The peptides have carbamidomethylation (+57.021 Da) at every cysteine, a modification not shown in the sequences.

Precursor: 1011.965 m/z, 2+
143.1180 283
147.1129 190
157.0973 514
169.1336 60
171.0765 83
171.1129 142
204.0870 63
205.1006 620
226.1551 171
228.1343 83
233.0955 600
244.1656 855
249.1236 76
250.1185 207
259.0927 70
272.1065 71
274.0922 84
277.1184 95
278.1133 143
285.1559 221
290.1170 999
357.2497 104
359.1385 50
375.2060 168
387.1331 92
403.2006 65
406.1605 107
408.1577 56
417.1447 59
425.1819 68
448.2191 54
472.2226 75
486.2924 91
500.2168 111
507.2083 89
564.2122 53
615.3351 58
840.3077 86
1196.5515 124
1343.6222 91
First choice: TMGINYFSDMTFEEIPK
Reliability: 99%
Also possible: nothing close
Calculated mass: 2021.9115 Da
Share of listed intensity explained: 82%
Bonds covered: 10 of 16
Termini: one end was not made by the enzyme
Order taken from the database: T1-M2, N5-Y6, S8-F12
Identified fragments: [(143.1180, "internal GI-CO"), (147.1129, "y1"), (171.1129, "internal GI"), (205.1006, "a2"), (226.1551, "y2-H2O"), (228.1343, "internal IN"), (233.0955, "b2"), (244.1656, "y2"), (249.1236, "internal TF"), (250.1185, "internal NY-CO"), (259.0927, "internal EE"), (272.1065, "b3-H2O"), (277.1184, "internal FE"), (278.1133, "internal NY"), (285.1559, "internal GIN"), (290.1170, "b3"), (357.2497, "y3"), (375.2060, "a4"), (403.2006, "b4"), (406.1605, "internal FEE"), (425.1819, "internal NYF"), (448.2191, "internal GINY"), (486.2924, "y4"), (500.2168, "b5-NH3"), (507.2083, "internal TFEE"), (615.3351, "y5"), (1196.5515, "y10"), (1343.6222, "y11")]

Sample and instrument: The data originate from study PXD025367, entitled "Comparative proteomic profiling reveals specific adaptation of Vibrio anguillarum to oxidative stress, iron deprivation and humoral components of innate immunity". Sample details: organism: Vibrio anguillarum. Digestion enzyme: trypsin. Run on Q Exactive, fragmented with HCD.